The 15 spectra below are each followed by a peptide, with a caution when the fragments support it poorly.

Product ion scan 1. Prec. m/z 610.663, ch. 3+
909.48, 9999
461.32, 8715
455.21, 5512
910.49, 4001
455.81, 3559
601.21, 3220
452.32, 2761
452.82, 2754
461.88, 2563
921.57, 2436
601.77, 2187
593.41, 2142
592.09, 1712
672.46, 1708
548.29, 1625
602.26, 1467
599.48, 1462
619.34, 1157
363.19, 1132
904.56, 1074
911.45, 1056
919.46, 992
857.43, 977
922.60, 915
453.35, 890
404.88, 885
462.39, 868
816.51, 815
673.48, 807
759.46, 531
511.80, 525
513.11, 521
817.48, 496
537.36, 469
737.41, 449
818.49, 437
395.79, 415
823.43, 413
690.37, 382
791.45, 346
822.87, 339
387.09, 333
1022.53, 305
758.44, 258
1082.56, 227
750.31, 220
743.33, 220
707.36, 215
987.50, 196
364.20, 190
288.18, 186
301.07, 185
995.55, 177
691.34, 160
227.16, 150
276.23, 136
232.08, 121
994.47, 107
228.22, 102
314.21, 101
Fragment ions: 363.19 is y6++, 909.48 is y8, 455.21 is y8++, 1022.53 is y9, 511.80 is y9++, 404.88 is b7++, 921.57 is b8, 461.32 is b8++, 707.36 is y6-H2O, 791.45 is b7-NH3, 904.56 is b8-NH3, 452.32 is b8-H2O++, 910.49 is y8 M+1, 922.60 is b8 M+1
Top candidate: QKHSITLIPSENFTSK (60%)

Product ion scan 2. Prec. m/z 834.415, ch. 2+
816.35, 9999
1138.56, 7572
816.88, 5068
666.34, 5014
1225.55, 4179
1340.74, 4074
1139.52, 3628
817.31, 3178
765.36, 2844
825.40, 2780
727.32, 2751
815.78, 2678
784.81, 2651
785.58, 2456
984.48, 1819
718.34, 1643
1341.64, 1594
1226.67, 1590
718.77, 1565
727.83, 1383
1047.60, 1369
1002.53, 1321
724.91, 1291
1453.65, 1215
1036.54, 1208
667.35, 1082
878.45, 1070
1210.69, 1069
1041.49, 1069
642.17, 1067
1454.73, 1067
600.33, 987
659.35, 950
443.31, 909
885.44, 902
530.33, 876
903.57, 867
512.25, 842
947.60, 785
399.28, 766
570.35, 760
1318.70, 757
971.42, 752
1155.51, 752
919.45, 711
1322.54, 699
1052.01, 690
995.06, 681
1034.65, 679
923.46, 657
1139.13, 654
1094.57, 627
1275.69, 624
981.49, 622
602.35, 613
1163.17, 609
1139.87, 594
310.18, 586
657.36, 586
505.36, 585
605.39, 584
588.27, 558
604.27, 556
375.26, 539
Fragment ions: 666.34 is y6, 765.36 is y7, 878.45 is y8, 1041.49 is y9, 1138.56 is y10, 1225.55 is y11, 1340.74 is y12, 1453.65 is y13, 727.32 is y13++, 443.31 is b4, 530.33 is b5, 903.57 is b8, 1002.53 is b9, 604.27 is y11-H2O++, 1322.54 is y12-H2O, 718.34 is y13-H2O++, 310.18 is b3-H2O, 512.25 is b5-H2O, 885.44 is b8-H2O, 984.48 is b9-H2O, 825.40 is prec-H2O++, 667.35 is y6 M+1, 1226.67 is y11 M+1, 1341.64 is y12 M+1, 1454.73 is y13 M+1
Top candidate: ITIDSPYLVCTEGEK (90%)
From protein: Ribosome assembly factor MRT4 (MRT4, P33201)

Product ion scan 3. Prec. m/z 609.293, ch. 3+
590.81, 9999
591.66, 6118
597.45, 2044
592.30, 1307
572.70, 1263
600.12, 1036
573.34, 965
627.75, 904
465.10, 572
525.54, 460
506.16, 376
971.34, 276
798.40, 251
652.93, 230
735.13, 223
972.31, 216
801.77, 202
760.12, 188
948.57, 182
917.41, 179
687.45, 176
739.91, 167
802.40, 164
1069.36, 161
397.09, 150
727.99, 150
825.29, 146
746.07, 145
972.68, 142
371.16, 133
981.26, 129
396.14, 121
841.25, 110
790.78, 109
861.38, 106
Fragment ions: 600.12 is y9++, 506.16 is b8++, 798.40 is y6-NH3
Top candidate: NQQQQQQQQQQQQR (60%)

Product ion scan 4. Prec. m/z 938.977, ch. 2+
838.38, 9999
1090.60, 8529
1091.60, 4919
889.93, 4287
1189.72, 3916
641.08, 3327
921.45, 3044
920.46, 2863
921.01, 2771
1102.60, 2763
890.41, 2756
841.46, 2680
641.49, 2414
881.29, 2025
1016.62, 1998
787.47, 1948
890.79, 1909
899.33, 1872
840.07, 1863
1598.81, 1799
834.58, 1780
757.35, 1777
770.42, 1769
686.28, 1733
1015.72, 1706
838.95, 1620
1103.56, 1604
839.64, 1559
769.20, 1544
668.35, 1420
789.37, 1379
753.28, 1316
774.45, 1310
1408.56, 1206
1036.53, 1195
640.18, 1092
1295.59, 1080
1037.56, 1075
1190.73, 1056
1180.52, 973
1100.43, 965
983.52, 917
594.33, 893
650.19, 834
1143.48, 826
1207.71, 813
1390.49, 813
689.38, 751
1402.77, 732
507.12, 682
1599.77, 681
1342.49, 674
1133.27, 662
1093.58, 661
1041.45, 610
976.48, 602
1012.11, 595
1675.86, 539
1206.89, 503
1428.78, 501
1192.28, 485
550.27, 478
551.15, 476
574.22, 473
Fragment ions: 1090.60 is y10, 1189.72 is y11, 838.38 is y16++, 787.47 is b8, 983.52 is b10, 1143.48 is b12, 976.48 is y9-NH3, 769.20 is b8-H2O, 770.42 is b8-NH3, 1091.60 is y10 M+1, 1190.73 is y11 M+1
Top candidate: SDANSNVVPVGCLYTPLK (90%)
From protein: Protein transport protein SEC23 (SEC23, P15303)

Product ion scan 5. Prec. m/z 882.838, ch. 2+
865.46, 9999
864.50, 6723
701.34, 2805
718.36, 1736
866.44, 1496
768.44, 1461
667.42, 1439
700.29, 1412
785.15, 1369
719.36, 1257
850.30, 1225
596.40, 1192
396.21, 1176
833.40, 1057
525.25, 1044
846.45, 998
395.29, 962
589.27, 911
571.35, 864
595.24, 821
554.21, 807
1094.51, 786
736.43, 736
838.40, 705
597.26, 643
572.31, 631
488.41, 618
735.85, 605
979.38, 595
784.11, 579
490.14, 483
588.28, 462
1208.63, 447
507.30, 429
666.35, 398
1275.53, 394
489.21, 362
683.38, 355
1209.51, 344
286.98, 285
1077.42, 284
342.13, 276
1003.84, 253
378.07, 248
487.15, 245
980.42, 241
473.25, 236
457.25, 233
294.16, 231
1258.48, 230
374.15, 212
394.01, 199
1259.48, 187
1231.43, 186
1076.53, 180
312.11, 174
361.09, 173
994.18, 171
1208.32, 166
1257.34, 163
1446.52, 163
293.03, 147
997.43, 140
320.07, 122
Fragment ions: 490.14 is y5, 718.36 is y7, 979.38 is y10, 1094.51 is y11, 1208.63 is y12, 1275.53 is b11, 1446.52 is b13, 473.25 is y5-NH3, 700.29 is y7-H2O, 701.34 is y7-NH3, 1077.42 is y11-NH3, 768.44 is b6-H2O, 1258.48 is b11-NH3, 980.42 is y10 M+1, 1209.51 is y12 M+1, 1259.48 is b11-NH3 M+1
Top candidate: YDDYNDSSSNNGNGSR (90%)
From protein: Serine/arginine (SR)-type shuttling mRNA binding protein GBP2 (GBP2, P25555)
Order not shown by the fragments: Y1-Y4, G12-N13, G14-R16

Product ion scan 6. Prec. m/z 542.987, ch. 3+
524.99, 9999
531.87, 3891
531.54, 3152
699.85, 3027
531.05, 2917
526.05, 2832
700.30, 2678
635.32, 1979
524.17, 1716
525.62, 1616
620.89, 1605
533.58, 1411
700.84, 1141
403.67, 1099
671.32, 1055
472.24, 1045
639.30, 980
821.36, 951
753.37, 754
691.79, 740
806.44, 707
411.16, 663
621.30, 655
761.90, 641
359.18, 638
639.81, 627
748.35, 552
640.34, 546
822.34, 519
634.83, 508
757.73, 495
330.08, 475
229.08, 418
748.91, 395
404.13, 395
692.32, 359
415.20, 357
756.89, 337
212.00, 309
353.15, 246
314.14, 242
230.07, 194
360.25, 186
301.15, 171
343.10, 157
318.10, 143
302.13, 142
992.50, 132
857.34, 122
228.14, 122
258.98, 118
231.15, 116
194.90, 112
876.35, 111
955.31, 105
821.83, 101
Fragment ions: 359.18 is y3, 472.24 is y4, 635.32 is y5, 821.36 is y6, 411.16 is y6++, 806.44 is b8, 403.67 is b8++, 992.50 is b9, 634.83 is b11++, 229.08 is y2-NH3, 524.17 is y8++ or y13+++, 360.25 is y3 M+1
Top candidate: GKHSIGLIWYLLAR (90%)
Order not shown by the fragments: G1-I8, L12-R14

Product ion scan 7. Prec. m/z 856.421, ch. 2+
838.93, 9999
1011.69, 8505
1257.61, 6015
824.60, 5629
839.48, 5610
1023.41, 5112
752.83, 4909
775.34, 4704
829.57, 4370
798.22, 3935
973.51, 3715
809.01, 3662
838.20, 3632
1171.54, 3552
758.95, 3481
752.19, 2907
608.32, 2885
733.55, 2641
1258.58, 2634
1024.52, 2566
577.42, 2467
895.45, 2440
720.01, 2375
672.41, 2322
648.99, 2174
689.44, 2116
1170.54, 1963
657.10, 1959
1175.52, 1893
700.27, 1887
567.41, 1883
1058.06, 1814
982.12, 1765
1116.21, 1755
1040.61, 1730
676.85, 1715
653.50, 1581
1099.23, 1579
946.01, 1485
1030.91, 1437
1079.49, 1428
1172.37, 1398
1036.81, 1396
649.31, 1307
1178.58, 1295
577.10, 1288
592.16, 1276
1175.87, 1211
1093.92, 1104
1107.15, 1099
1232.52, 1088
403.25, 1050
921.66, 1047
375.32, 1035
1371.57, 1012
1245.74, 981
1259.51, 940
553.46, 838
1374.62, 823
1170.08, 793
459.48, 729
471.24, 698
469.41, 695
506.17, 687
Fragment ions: 403.25 is y3, 672.41 is y6, 775.34 is y7, 1023.41 is y9, 1170.54 is y10, 1257.61 is y11, 689.44 is b6, 1040.61 is b9, 1079.49 is b10-H2O, 1024.52 is y9 M+1, 1258.58 is y11 M+1
Top candidate: LDLISFFTCGPDEVR (90%)
From protein: Obg-like ATPase 1 (OLA1, P38219)

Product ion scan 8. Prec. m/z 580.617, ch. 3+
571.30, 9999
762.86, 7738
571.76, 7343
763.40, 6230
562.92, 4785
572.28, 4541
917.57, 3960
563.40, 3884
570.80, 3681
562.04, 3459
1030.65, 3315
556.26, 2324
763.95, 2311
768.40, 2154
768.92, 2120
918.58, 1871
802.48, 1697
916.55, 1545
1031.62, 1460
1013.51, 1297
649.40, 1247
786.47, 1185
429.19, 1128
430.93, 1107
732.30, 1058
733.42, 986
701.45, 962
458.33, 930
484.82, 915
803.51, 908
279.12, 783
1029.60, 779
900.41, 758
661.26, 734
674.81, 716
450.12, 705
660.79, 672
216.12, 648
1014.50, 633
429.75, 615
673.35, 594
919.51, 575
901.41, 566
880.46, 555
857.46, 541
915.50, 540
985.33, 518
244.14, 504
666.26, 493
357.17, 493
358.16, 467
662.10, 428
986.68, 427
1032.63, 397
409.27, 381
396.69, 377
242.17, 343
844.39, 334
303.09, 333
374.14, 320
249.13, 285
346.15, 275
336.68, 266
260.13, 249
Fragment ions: 346.15 is y4, 880.46 is y8, 660.79 is y12++, 762.86 is y14++, 216.12 is b2, 430.93 is b8++, 484.82 is b13+++, 458.33 is y5-NH3
Top candidate: SKGFGFVHFEEEGAAK (90%)
From protein: Polyadenylate-binding protein, cytoplasmic and nuclear (PAB1, P04147)
Order not shown by the fragments: S1-K2, G3-F4, G5-H8, F9-E12, A14-K16

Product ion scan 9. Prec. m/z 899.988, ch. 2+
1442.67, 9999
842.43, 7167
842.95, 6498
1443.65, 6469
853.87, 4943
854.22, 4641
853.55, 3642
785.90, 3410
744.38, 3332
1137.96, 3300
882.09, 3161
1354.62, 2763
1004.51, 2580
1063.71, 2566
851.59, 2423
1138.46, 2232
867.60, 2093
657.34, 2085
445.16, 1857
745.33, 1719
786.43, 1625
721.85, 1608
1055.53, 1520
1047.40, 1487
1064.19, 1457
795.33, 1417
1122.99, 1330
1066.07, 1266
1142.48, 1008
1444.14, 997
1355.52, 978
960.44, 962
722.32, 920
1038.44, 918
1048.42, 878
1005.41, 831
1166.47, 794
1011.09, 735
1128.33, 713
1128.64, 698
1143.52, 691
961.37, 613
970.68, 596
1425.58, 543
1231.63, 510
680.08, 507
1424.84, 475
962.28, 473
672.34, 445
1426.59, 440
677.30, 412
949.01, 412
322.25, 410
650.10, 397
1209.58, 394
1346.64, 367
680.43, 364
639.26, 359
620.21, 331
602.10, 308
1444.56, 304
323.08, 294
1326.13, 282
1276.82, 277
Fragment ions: 445.16 is y4, 657.34 is y6, 744.38 is y7, 1004.51 is y9, 1231.63 is y11, 1442.67 is y13, 721.85 is y13++, 785.90 is y14++, 842.43 is y15++, 795.33 is b7, 1055.53 is b9, 1142.48 is b10, 1354.62 is b12, 639.26 is y6-H2O, 1424.84 is y13-H2O, 1038.44 is b9-NH3, 745.33 is y7 M+1, 1005.41 is y9 M+1, 1143.52 is b10 M+1, 1355.52 is b12 M+1, 1443.65 is y13 M+1
Top candidate: DLKPNNLLFSPDGQIK (99%)
From protein: Serine/threonine-protein kinase KIN28 (KIN28, P06242)
Order not shown by the fragments: P4-N5, N6-L7, L8-F9, P11-D12, G13-K16

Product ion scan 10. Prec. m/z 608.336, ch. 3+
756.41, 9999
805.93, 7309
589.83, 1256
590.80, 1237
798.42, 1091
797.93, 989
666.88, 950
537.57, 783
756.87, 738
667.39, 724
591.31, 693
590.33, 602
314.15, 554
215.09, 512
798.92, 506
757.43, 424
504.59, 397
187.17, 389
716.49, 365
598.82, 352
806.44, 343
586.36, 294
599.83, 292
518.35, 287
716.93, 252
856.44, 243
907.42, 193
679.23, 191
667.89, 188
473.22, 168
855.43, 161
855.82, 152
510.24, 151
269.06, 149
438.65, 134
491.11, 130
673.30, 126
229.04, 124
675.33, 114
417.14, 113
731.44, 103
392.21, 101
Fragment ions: 907.42 is y7, 518.35 is y8++, 666.88 is y11++, 716.49 is y12++, 798.42 is y13++, 586.36 is b5-H2O
Top candidate: LDYVLALKVEDFLER (90%)
Order not shown by the fragments: L1-D2, L5-L7, V9-R15

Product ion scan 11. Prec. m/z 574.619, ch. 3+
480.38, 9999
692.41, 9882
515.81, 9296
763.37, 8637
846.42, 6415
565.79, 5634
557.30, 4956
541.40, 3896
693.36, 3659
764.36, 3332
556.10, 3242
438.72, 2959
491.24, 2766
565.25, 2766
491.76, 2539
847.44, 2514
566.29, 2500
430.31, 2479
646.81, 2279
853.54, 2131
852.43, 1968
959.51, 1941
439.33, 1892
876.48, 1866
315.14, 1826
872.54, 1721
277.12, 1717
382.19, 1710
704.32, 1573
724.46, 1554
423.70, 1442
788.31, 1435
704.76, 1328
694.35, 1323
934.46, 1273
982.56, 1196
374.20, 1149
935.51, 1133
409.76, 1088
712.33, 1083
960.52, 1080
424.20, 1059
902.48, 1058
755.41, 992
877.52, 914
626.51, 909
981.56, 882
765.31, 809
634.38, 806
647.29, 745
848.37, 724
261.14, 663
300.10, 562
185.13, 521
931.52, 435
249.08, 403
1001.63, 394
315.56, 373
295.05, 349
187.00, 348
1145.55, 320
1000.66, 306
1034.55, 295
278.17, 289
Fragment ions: 315.14 is y3, 430.31 is y4, 692.41 is y6, 763.37 is y7, 876.48 is y8, 438.72 is y8++, 374.20 is b7++, 846.42 is b8, 423.70 is b8++, 959.51 is b9, 480.38 is b9++, 515.81 is b10++, 1145.55 is b11, 646.81 is b12++, 704.32 is b13++, 931.52 is a9, 382.19 is y7++ or b4-H2O, 788.31 is b15++ or y15-H2O++, 693.36 is y6 M+1, 764.36 is y7 M+1, 847.44 is b8 M+1, 877.52 is y8 M+1, 960.52 is b9 M+1
Top candidate: KATVDECVLADFDPAK (90%)
From protein: Mitochondrial protein import protein MAS5 (YDJ1, P25491)

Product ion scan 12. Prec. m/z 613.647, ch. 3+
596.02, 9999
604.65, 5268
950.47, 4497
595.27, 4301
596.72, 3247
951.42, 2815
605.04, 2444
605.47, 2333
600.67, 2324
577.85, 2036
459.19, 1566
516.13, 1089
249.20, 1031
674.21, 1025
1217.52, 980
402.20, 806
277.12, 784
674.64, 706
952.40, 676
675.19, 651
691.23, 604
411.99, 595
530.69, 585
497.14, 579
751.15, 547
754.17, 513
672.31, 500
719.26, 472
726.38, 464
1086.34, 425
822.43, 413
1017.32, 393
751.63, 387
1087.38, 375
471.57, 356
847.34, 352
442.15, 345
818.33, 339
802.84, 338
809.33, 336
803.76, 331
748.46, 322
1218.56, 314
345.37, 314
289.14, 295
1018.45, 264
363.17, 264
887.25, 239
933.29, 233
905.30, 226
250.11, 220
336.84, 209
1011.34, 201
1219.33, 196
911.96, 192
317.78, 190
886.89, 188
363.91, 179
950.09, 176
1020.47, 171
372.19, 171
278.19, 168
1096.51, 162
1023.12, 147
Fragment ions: 289.14 is y2, 402.20 is y3, 459.19 is y4, 822.43 is y7, 1017.32 is b9, 1217.52 is b11, 719.26 is b13++, 442.15 is y4-NH3, 516.13 is y9-H2O++ or y9-NH3++, 600.67 is b11-H2O++ or b11-NH3++, 1018.45 is b9 M+1, 1218.56 is b11 M+1
Top candidate: GFLDENDILSLYGLNR (90%)
From protein: Protein SSP120 (SSP120, P39931)
Order not shown by the fragments: G1-L9, S10-L11, N15-R16

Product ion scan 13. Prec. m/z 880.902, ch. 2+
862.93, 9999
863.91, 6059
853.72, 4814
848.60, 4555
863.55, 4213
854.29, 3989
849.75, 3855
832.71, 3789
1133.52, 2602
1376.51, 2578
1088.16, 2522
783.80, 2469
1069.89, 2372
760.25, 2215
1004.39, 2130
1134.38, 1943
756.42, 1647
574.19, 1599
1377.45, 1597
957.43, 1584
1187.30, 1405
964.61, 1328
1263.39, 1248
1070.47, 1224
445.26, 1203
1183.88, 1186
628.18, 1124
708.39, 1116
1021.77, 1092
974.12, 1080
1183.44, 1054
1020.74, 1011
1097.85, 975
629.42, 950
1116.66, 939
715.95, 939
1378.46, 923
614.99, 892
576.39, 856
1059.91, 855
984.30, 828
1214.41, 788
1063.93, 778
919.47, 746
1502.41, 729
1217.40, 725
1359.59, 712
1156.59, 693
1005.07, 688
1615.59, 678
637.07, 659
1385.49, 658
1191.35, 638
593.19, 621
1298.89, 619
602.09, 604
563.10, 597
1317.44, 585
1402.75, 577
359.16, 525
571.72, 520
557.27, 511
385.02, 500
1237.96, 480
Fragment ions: 445.26 is y4, 574.19 is y5, 760.25 is y6, 1004.39 is y8, 1133.52 is y9, 1376.51 is y11, 385.02 is b4, 628.18 is b6, 1187.30 is b10, 557.27 is y5-NH3, 1359.59 is y11-NH3, 854.29 is b8-H2O, 984.30 is b9-NH3, 1134.38 is y9 M+1, 1377.45 is y11 M+1
Top candidate: AVDVNEEDEWENALK (90%)
From protein: GPN-loop GTPase 2 (GPN2, Q08726)
Order not shown by the fragments: A1-V4, N5-E6, D8-E9, N12-K15

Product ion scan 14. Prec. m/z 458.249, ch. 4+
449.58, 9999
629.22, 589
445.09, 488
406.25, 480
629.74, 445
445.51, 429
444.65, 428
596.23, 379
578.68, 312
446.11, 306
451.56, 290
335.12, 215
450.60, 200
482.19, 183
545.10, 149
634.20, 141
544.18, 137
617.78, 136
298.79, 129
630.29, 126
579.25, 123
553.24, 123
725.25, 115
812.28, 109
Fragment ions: 335.12 is y3, 596.23 is y5
Top candidate: QKHSITLIPSENFTSK (90%)
From protein: Serine hydroxymethyltransferase, mitochondrial (SHM1, P37292)
Order not shown by the fragments: Q1-E11, N12-F13, T14-K16

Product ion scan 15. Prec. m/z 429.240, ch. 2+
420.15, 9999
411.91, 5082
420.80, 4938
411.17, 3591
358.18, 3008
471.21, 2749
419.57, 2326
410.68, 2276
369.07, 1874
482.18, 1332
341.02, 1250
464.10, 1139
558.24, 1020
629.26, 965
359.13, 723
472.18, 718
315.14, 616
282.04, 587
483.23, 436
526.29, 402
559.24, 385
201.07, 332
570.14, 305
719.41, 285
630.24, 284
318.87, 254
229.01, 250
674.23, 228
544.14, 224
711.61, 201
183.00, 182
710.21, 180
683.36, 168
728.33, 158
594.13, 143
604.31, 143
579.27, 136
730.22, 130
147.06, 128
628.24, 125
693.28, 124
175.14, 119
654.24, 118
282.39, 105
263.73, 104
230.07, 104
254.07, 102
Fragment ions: 358.18 is y3, 471.21 is y4, 558.24 is y5, 629.26 is y6, 315.14 is y6++, 229.01 is b2, 341.02 is y3-NH3, 282.04 is b3-H2O, 369.07 is b4-H2O, 482.18 is b5-H2O, 201.07 is a2, 420.15 is prec-H2O++, 483.23 is b5-H2O M+1, 559.24 is y5 M+1, 630.24 is y6 M+1
Top candidate: EVASLPNK (95%)
From protein: Fatty acid synthase subunit alpha (FAS2, P19097)
Order not shown by the fragments: E1-V2, P6-K8

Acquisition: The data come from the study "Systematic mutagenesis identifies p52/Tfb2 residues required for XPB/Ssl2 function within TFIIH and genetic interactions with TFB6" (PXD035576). The analysed material came from Saccharomyces cerevisiae. Digestion enzyme: trypsin. The spectra were recorded on Orbitrap Eclipse. Expect fragment mass errors of up to 0.5 m/z.